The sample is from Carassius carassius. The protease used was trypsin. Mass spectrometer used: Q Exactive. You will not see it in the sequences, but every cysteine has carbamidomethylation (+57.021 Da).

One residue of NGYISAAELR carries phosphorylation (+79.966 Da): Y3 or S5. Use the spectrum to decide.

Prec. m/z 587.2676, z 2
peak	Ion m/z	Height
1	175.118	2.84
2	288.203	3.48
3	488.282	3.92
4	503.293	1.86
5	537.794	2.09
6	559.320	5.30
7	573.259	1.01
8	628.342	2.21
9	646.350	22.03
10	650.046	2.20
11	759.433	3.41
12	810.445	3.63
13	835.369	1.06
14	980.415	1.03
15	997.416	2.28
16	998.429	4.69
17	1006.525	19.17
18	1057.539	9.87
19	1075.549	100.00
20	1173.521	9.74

Y3 accounts for y6+ at 646.350 and y7+ at 759.433, which S5 cannot do. Result: site Y3, NGY(ph)ISAAELR.

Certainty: confident
Fragment ions:
646.350,y6+
1173.521,prec+
559.320,y5+
488.282,y4+
288.203,y2+
759.433,y7+
175.118,y1+
628.342,y6-H2O+